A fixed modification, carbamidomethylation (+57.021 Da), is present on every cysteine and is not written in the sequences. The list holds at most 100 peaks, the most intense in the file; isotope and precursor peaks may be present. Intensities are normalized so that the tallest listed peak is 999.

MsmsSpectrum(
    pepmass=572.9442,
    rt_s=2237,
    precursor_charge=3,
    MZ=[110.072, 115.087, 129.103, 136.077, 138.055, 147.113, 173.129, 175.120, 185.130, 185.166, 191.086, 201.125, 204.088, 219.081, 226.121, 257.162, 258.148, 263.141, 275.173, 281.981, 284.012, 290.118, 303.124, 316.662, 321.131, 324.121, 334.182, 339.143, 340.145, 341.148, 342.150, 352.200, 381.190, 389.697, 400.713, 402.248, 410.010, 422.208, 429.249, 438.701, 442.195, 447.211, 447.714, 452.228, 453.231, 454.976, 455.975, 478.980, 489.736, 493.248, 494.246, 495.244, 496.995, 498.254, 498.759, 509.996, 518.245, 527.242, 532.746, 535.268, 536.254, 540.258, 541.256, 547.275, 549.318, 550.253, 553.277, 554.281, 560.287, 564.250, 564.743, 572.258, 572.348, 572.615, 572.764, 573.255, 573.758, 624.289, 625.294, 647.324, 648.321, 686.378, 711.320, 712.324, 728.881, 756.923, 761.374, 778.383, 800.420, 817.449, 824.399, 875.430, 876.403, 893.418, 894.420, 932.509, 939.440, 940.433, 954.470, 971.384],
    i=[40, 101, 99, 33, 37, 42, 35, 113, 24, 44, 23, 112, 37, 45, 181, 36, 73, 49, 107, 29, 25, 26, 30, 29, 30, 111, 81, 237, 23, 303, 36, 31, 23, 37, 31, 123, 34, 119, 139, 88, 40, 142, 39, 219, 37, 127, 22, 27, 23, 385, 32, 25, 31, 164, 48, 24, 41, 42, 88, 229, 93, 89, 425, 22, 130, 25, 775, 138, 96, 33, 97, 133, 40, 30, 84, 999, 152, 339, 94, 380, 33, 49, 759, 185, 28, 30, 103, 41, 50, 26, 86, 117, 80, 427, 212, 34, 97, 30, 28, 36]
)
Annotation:
m/z 147.113: y1
m/z 275.173: y2
m/z 422.208: y3
m/z 493.248: y4
m/z 624.289: y5
m/z 711.320: y6
m/z 824.399: y7
m/z 939.440: y8
m/z 339.143: b3
m/z 452.228: b4
m/z 553.277: b5
m/z 778.383: b7
m/z 389.697: b7++
m/z 893.418: b8
m/z 447.211: b8++
m/z 547.275: b10++
m/z 129.103: y1-H2O
m/z 257.162: y2-H2O
m/z 258.148: y2-NH3
m/z 429.249: y4-CH4SO
m/z 560.287: y5-CH4SO
m/z 647.324: y6-CH4SO
m/z 875.430: y8-CH4SO
m/z 321.131: b3-H2O
m/z 535.268: b5-H2O
m/z 536.254: b5-NH3
m/z 316.662: b6-H2O++
m/z 438.701: b8-NH3++
m/z 173.129: internal-LS-CO
m/z 191.086: internal-SM-CO
m/z 201.125: internal-LS
m/z 219.081: internal-SM
m/z 226.121: internal-PQ
m/z 290.118: internal-SMA
m/z 341.148: internal-PQD
m/z 352.200: internal-HIT
m/z 442.195: internal-TPQD
m/z 110.072: Imm-H
m/z 340.145: b3 isotope
m/z 342.150: internal-PQD isotope
m/z 447.714: b8++ isotope
m/z 453.231: b4 isotope
m/z 554.281: b5 isotope
m/z 625.294: y5 isotope
m/z 648.321: y6-CH4SO isotope
m/z 712.324: y6 isotope
m/z 894.420: b8 isotope
Leading candidate: NSHITPQDLSMAM[Oxidation]QK (prob. 99%)
Modifications: oxidation on M13
Error: +8.0 ppm
Share of listed intensity explained: 61%
Cleavages seen: 11 of 14
Precursor neutral mass: 1715.811 Da
Order not fixed by the main ion series: N1-H3, P6-Q7

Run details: The sample under study is from Homo sapiens. The fragments were produced by HCD.